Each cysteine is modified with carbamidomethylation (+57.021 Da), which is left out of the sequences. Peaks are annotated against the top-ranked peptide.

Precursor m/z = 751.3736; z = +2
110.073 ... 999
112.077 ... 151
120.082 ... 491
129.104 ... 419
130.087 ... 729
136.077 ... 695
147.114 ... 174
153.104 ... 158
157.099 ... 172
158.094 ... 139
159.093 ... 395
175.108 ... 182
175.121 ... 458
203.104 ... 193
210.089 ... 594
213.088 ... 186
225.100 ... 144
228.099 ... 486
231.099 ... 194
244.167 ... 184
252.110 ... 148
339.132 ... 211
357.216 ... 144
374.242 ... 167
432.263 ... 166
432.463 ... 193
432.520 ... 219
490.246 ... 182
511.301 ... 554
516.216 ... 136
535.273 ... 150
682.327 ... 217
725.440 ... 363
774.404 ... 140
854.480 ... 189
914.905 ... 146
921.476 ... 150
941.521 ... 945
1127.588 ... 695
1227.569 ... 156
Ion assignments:
147.114,y1 +K
374.242,y3 +NL
511.301,y4 +H
725.440,y6 +TL
854.480,y7 +E
941.521,y8 +S
1127.588,y9 +W
129.104,y1-H2O
130.087,y1-NH3
357.216,y3-NH3
228.099,b3-H2O
203.104,int(TE-CO)
213.088,int(TE-H2O)
231.099,int(TE)
252.110,int(HN)
110.073,imm H
159.093,imm W
Interpretation: GSTEWSETLHNLK
Confidence in the match: confident, 99%
Bond coverage: 7 of 12 | Protein match: S-methyl-5'-thioadenosine phosphorylase (MTAP, Q13126) | Location: 259-271 | Taxon: Homo sapiens | Observed mass: 1500.733 Da | Residues whose order the peaks leave open: G1-E4, T8-L9, N11-L12

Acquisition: Sampled organism(s): Homo sapiens. The fragments were produced by HCD.